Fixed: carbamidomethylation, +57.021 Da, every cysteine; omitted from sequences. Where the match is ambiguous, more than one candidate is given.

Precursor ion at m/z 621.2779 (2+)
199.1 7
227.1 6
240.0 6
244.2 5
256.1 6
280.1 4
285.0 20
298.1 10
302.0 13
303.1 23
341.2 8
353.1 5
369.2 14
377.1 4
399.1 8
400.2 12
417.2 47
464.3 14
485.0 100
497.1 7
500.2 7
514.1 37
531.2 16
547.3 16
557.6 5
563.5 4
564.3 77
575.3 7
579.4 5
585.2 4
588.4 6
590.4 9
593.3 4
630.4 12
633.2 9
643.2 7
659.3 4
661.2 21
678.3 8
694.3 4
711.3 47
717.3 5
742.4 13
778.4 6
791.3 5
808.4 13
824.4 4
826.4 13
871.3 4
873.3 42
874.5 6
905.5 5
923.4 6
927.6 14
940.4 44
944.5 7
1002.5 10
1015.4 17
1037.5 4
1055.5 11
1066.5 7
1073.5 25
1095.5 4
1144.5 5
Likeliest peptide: WDNDFFNQR, probability 99%
Matched intensity: 45%
Backbone bonds with an ion: 7 of 8
Source protein: Hypothetical_protein_conserved (CGC20_24385, A0A3S5H5H8)
Precursor neutral mass: 1240.541 Da
Stretches of unproven order: Q8-R9
Marked peaks:
199.1 7 none
227.1 6 none
240.0 6 none
244.2 5 none
256.1 6 none
280.1 4 none
285.0 20 none
298.1 10 none
302.0 13 b2+
303.1 23 y2+
341.2 8 none
353.1 5 none
369.2 14 none
377.1 4 none
399.1 8 b3-NH3+
400.2 12 y3-NH3+
417.2 47 y3+
464.3 14 none
485.0 100 none
497.1 7 none
500.2 7 none
514.1 37 b4-NH3+
531.2 16 b4+
547.3 16 y4-NH3+
557.6 5 none
563.5 4 none
564.3 77 y4+
575.3 7 none
579.4 5 none
585.2 4 none
588.4 6 none
590.4 9 none
593.3 4 none
630.4 12 none
633.2 9 none
643.2 7 none
659.3 4 none
661.2 21 b5-NH3+
678.3 8 b5+
694.3 4 y5-NH3+
711.3 47 y5+
717.3 5 none
742.4 13 none
778.4 6 none
791.3 5 none
808.4 13 none
824.4 4 none
826.4 13 y6+
871.3 4 none
873.3 42 none
874.5 6 none
905.5 5 none
923.4 6 y7-NH3+
927.6 14 none
940.4 44 y7+
944.5 7 none
1002.5 10 none
1015.4 17 none
1037.5 4 y8-H2O+
1055.5 11 y8+
1066.5 7 none
1073.5 25 none
1095.5 4 none
1144.5 5 none

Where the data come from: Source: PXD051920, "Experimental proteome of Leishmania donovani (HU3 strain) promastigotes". The biological source of the sample is Leishmania donovani. The proteins had been digested by trypsin. MS used: LTQ Orbitrap Velos. MS2 resolution: low (0.5 m/z tolerance).